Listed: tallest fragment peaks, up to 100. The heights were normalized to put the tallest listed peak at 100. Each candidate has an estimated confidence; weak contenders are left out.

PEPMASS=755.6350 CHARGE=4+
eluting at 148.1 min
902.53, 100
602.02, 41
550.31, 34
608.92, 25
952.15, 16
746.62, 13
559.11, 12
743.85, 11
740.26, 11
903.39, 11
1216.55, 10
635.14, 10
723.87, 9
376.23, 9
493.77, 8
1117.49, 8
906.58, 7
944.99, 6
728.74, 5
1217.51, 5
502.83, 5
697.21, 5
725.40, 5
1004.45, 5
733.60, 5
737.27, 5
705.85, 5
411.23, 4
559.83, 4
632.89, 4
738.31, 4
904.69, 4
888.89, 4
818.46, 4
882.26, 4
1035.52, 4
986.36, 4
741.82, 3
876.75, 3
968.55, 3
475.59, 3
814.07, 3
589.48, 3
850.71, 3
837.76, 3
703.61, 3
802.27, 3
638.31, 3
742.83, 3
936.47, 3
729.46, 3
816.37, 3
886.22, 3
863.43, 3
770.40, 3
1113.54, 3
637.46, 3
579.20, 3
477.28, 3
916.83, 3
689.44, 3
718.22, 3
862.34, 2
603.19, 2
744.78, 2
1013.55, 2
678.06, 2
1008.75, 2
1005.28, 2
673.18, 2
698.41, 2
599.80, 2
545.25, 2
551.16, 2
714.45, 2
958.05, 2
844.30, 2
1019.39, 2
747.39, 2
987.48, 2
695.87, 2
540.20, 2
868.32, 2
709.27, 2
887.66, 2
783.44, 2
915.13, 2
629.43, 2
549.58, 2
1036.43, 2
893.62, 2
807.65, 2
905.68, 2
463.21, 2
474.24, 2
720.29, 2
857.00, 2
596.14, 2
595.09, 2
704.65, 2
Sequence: [TMT6plex]-YSEMYTIVPAEIESQVEEC[Carbamidomethyl]RK[TMT6plex]
Assignment confidence: 99%
Elemental formula: C126[13C]8H213N29[15N]2O43S2
Explained intensity: 42%
Backbone bonds with an ion: 5 of 20
Protein match: Nesprin-2 (SYNE2, Q8WXH0)
Taxon: Homo sapiens
Order not fixed by the main ion series: Y1-M4, Y5-T6, P9-R20
Peak annotations: 902.53 -> y13(2+), 602.02 -> y13(3+), 608.92 -> b8(2+), 952.15 -> y14(2+), 740.26 -> b4, 1216.55 -> b8, 635.14 -> y14(3+), 376.23 -> y1, 1117.49 -> b7, 1217.51 -> b8 isotope, 1004.45 -> b6, 1005.28 -> b6 isotope

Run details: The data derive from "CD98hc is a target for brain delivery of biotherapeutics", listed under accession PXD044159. The sample was prepared from Homo sapiens. Digestion protease: trypsin. Mass spectrometer Orbitrap Fusion, fragmentation CID. Fragment m/z values are accurate only to about 0.5.